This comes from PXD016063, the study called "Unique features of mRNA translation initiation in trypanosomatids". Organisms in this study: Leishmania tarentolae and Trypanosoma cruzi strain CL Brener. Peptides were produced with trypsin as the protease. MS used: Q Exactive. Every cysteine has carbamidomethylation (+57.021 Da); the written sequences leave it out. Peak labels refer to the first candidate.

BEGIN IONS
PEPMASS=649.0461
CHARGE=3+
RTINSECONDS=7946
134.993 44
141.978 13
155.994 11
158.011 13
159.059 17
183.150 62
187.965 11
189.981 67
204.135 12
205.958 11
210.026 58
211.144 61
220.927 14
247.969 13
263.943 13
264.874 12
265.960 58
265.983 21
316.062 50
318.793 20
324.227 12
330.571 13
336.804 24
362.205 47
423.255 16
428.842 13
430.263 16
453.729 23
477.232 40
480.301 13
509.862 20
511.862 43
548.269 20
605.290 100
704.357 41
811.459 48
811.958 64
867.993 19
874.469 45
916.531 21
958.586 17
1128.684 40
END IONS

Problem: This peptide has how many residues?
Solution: Peptide length = 20 residues.

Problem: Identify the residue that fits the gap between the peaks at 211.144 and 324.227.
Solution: The gap is 113.083, which matches leucine or isoleucine (L/I), residue mass 113.084.

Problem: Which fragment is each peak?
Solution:
- 183.150: a2
- 204.135: y2
- 211.144: b2
- 324.227: b3
- 362.205: y4
- 430.263: b8++
- 477.232: y5
- 548.269: y6
- 605.290: y7
- 704.357: y8
- 811.459: y17++
- 811.958: y17++ iso1
- 867.993: y18++
- 874.469: y10
- 916.531: y19++
- 958.586: b9
- 1128.684: b11

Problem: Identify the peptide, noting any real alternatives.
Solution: LPLPRPGQVLGLVGAN(deam)GTGK
Conf.: 99%